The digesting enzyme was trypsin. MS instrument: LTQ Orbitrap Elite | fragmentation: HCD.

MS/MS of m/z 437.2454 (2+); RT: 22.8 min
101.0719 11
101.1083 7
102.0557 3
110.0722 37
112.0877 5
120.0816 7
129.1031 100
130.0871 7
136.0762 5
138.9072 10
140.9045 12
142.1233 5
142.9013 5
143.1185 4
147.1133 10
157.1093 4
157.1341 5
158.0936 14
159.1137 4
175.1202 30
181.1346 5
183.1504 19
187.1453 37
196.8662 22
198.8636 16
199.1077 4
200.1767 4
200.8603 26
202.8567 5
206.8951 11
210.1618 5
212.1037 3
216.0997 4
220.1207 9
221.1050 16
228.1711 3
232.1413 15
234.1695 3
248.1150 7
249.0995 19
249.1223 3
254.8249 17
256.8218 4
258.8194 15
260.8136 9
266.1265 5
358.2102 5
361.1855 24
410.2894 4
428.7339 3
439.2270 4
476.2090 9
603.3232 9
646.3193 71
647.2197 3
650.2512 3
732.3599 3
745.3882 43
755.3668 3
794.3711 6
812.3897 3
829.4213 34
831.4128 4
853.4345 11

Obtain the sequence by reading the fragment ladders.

The precursor at m/z 437.2454, charge 2+, has a neutral mass of 872.476 Da.

y-ion ladder, read starting at the C-terminus, from H2O plus a proton (19.018):
y1 175.1202: +156.1024 = R
y2 232.1413: +57.0211 = G
y3 361.1855: +129.0442 = E
y4 476.2090: +115.0235 = D
y6 646.3193: +170.1103 = a gap that may be A + V, or G + L/I (this step gives no order)
y7 745.3882: +99.0689 = V
What remains between the final y ion and the whole peptide (MH+)? 128.10 = K

Combined: KV[170.1103]DEGR. These steps give only the mass of each gap.

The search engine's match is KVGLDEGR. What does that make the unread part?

Gap 170.1103 -> GL (170.106)
Whole peptide: calculated 872.472 Da, measured 872.476.

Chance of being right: 99%
Fragment matches:
m/z 101.1083: a(1)
m/z 102.0557: imm(E)
m/z 112.0877: imm(R-NH3)
m/z 157.1093: y(1)-H2O
m/z 158.0936: y(1)-NH3
m/z 175.1202: y(1)
m/z 200.1767: a(2)
m/z 210.1618: b(2)-H2O
m/z 228.1711: b(2)
m/z 232.1413: y(2)
m/z 361.1855: y(3)
m/z 428.7339: prec-NH3 2+
m/z 476.2090: y(4)
m/z 646.3193: y(6)
m/z 745.3882: y(7)